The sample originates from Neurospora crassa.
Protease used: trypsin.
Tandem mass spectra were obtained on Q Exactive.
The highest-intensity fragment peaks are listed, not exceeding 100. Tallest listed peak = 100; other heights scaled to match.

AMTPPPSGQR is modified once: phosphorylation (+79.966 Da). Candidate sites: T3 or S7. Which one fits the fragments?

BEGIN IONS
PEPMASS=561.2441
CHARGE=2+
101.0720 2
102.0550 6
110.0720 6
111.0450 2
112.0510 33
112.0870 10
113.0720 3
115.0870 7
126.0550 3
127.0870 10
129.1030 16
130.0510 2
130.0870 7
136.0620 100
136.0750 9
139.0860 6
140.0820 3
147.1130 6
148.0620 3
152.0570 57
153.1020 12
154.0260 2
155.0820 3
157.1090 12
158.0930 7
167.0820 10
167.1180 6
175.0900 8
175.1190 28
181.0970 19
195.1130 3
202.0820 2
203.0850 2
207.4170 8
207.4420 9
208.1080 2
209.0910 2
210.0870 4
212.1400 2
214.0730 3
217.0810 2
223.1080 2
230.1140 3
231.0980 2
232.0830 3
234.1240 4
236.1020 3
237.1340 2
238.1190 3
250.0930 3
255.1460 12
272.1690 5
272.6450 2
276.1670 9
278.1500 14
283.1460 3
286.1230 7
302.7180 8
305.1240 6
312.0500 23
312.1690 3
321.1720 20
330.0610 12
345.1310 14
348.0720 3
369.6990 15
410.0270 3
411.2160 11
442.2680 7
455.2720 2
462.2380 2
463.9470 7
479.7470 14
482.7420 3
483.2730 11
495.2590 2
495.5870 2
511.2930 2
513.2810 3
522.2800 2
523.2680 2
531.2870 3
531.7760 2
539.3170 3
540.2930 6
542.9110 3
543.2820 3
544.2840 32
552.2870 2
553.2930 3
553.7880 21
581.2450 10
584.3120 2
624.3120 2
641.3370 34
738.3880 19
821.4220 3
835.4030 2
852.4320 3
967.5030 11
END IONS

The modification is placed on T3, which gives AMT(+79.97)PPPSGQR. Evidence: y6^2 at 321.1720, y5 at 544.2840 and y6 at 641.3370. Fits T3. Does not fit S7.

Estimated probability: 99%
What each peak is:
y1 175.1190
y5 544.2840
y5^2 272.6450
y6 641.3370
y6^2 321.1720
y7 738.3880
y7^2 369.6990
b2 203.0850
y1-H2O 157.1090
y1-NH3 158.0930
y6-NH3 624.3120
y6-H2O^2 312.1690
y8-H3PO4 821.4220
y8-H3PO4^2 411.2160
b3-H3PO4 286.1230
a2 175.0900
imm. Q 101.0720
imm. R-NH3 112.0870